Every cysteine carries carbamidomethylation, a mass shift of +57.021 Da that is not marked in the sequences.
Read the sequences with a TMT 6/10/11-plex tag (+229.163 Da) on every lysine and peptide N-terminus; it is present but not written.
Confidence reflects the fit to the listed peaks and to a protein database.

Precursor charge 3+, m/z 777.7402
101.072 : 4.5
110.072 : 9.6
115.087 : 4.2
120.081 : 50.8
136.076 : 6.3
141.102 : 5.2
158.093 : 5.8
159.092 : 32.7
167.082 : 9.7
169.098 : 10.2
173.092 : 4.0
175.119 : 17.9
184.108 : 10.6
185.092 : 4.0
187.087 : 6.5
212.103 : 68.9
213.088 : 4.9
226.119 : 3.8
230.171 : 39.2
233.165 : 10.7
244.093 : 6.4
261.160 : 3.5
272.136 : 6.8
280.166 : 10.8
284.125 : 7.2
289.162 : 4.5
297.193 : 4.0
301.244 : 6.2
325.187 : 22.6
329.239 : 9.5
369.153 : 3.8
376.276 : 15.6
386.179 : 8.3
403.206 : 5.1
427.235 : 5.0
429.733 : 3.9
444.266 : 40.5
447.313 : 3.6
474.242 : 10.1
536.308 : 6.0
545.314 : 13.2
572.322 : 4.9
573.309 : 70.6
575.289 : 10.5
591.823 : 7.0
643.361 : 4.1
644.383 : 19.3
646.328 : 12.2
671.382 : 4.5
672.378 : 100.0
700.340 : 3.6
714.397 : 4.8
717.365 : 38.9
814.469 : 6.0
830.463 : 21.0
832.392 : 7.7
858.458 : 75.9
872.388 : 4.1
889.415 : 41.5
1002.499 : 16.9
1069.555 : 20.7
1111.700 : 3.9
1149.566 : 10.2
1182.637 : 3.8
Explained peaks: 120.081 -> imm. F, 158.093 -> y1-NH3, 159.092 -> imm. W, 173.092 -> int AT, 175.119 -> y1, 184.108 -> int PN-CO, 212.103 -> int PN, 230.171 -> tag ion, 233.165 -> int LF-CO, 244.093 -> int GDA, 261.160 -> int LF, 272.136 -> y2-NH3, 289.162 -> y2, 301.244 -> a1, 325.187 -> int PNL, 329.239 -> b1, 386.179 -> y3-NH3, 403.206 -> y3, 444.266 -> b2, 474.242 -> y4, 545.314 -> a3, 573.309 -> b3, 575.289 -> y5, 644.383 -> a4, 646.328 -> y6, 672.378 -> b4, 700.340 -> y7-NH3, 717.365 -> y7, 830.463 -> a5, 832.392 -> y8, 858.458 -> b5, 872.388 -> y9-NH3, 889.415 -> y9, 1002.499 -> y10, 1069.555 -> b7, 1149.566 -> y11, 1182.637 -> b8
Matches:
* VDEVWPNLFIGDAATANNR | confident
Formula: C101[13C]4H160N27[15N]O32 | Monoisotopic mass: 2330.1858 Da | Cleavages seen: 17 of 18 | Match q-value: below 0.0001 | Protein: Dual specificity protein phosphatase 13A (Dusp13a, Q6B8I0) | Residues: 38-56 | Measured neutral mass: 2330.199 Da

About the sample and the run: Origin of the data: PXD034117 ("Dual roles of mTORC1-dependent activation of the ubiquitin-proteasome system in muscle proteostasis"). The sample comes from Mus musculus. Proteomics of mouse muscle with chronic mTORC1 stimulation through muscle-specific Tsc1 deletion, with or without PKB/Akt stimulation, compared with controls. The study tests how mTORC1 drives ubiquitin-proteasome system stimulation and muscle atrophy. The sample: material: skeletal muscle. Peptides were generated by digestion with trypsin. MS used: Q Exactive HF.